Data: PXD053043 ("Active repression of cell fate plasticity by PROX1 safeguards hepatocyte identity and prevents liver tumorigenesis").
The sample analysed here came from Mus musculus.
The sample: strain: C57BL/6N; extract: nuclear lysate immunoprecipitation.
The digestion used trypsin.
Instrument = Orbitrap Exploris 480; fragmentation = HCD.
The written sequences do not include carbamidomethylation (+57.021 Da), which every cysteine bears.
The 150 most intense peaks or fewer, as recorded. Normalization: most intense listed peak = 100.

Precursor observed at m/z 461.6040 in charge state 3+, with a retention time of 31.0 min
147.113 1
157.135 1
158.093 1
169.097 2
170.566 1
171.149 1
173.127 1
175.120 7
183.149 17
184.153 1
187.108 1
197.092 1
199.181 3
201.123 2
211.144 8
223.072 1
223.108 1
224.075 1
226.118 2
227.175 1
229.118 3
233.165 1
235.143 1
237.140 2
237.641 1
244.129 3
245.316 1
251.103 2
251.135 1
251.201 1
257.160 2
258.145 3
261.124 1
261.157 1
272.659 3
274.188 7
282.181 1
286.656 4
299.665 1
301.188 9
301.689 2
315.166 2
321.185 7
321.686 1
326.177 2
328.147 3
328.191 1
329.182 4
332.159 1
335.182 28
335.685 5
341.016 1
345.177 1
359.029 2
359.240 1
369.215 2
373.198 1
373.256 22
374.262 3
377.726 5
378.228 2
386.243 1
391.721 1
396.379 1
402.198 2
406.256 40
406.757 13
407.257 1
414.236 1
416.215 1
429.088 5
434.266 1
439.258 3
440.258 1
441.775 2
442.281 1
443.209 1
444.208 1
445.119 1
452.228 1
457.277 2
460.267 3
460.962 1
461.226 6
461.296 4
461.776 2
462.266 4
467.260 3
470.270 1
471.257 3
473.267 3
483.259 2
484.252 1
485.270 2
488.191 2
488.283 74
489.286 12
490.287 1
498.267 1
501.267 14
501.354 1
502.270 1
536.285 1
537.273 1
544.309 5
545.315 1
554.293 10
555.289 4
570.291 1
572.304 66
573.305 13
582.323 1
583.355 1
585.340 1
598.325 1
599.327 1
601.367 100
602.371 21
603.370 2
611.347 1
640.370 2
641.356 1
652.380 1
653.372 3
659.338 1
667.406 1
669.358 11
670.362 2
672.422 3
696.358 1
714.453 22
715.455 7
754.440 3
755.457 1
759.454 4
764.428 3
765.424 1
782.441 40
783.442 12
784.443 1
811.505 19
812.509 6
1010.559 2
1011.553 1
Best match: N[Deamidated]KTGVAPIIDVVR, very high, 99%
PTMs: deamidation on N1
Molecular formula: C61H107N17O19
Theoretical neutral mass: 1381.7929 Da
Precursor mass error: -2.0 ppm
Bonds covered: 11 of 12
Order not shown by the fragments: N1-K2
Peak annotations:
y1-NH3 158.093
int(AP) 169.097
y1 175.120
int(PI-CO) 183.149
int(PI-CO) 13C 184.153
int(II-CO) 199.181
int(ID-CO) 201.123
int(PI) 211.144
b2-H2O 226.118
int(II) 227.175
int(ID) 229.118
b2 244.129
b5++ 251.135
y2-NH3 257.160
int(TGV) 258.145
y2 274.188
int(API) 282.181
b6++ 286.656
y5++ 301.188
y5++ 13C 301.689
b7-H2O++ 326.177
b3-NH3 328.147
int(TGVA) 329.182
b7++ 335.182
b7++ 13C 335.685
b3 345.177
y3 373.256
y3 13C 374.262
int(KTGV) 386.243
b8++ 391.721
b4 402.198
y7++ 406.256
y7++ 13C 406.757
y7++ 13C2 407.257
b9-H2O++ 439.258
y8++ 441.775
y4-H2O 470.270
y4-NH3 471.257
b5-H2O 483.259
y4 488.283
y4 13C 489.286
y4 13C2 490.287
b5 501.267
b5 13C 502.270
a6 544.309
a6 13C 545.315
b6-H2O 554.293
b6 572.304
b6 13C 573.305
y5-H2O 583.355
y5 601.367
y5 13C 602.371
y5 13C2 603.370
b7 669.358
b7 13C 670.362
y6 714.453
y6 13C 715.455
b8-H2O 764.428
b8 782.441
b8 13C 783.442
b8 13C2 784.443
y7 811.505
y7 13C 812.509
b10 1010.559